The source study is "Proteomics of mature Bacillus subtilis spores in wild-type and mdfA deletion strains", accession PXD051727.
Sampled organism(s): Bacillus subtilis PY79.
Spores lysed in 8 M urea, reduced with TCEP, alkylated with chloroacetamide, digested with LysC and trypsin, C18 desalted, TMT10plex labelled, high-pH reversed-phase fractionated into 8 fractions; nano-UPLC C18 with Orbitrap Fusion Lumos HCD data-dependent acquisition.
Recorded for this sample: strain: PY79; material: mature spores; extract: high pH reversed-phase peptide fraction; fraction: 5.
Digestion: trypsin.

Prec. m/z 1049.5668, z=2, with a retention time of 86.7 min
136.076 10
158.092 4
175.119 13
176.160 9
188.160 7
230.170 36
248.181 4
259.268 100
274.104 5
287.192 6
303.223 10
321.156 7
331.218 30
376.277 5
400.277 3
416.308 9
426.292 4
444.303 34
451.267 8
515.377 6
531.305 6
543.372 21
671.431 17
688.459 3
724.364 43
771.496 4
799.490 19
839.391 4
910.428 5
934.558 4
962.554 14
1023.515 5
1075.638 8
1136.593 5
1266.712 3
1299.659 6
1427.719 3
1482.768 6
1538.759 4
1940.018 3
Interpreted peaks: 136.076 (Imm-Y); 158.092 (y1-NH3); 175.119 (y1); 230.170 (intact tag); 274.104 (int(ADS)); 303.223 (a1); 321.156 (y2-NH3); 331.218 (b1); 416.308 (a2); 426.292 (b2-H2O); 444.303 (b2); 451.267 (y3); 515.377 (a3); 543.372 (b3); 671.431 (b4); 724.364 (y6); 771.496 (a5); 799.490 (b5); 839.391 (y7); 910.428 (y8); 934.558 (a6); 962.554 (b6); 1023.515 (y9); 1075.638 (b7); 1136.593 (y10); 1299.659 (y11); 1427.719 (y12); 1538.759 (y13-NH3)
Call: [TMT6plex]-TLVQQYLLADSGELYR
Assignment confidence: 90%
Close rivals: none found
PTMs: a TMT 6/10/11-plex tag on the N-terminus; Formula: C92[13C]4H153N22[15N]O29; Cleavages seen: 12 of 15; Protein match: Putative RNase YutE (yutE, O32126); Organism: Bacillus subtilis; Neutral mass: 2097.119 Da